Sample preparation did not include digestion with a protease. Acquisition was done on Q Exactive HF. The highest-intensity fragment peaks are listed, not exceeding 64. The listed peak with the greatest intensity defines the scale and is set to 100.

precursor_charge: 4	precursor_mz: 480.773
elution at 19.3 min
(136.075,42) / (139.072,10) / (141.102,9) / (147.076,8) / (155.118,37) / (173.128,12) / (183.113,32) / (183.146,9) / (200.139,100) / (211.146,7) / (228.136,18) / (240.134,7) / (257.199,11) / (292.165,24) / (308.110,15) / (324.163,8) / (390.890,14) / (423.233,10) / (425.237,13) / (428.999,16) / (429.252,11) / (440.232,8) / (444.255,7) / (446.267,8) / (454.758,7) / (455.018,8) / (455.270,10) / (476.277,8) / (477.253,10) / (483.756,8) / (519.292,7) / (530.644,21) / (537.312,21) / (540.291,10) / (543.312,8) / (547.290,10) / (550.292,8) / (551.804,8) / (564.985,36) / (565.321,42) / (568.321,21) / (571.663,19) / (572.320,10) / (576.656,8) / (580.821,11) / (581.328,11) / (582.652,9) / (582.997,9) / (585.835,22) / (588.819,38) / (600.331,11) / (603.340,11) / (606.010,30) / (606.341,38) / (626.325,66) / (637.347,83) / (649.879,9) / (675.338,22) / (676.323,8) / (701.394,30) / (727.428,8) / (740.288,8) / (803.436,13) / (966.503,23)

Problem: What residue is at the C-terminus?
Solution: Glycine [G].

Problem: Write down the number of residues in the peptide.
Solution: Number of residues: 16.

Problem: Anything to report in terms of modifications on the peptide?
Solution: No, none.

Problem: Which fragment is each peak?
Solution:
  547.290 y5
  675.338 y6
  803.436 y7
  966.503 y8
  483.756 y8(2+)
  540.291 y9(2+)
  588.819 y10(2+)
  637.347 y11(2+)
  425.237 y11(3+)
  701.394 y12(2+)
  564.985 y14(3+)
  228.136 b2
  519.292 b4
  582.652 b14(3+)
  727.428 b6-NH3
  200.139 a2
  476.277 parent-H2O(4+)
  257.199 internal KK
  292.165 internal YK
  136.075 imm(Y)
  565.321 y14(3+) M+1

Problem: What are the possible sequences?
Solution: NIYKKPPIYKQRESVG (prob. 99%)

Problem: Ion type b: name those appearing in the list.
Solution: b2, b4 and b14.

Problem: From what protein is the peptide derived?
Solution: Dematin (DMTN, Q08495), residues 139 to 154.

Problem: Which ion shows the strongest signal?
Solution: That's a2 at m/z 200.139, in other words the first 2 residues (NI), charge 1+, minus CO.

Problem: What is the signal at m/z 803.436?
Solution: At m/z 803.436 the ion is y7, which denotes the last 7 residues (KQRESVG), charge 1+.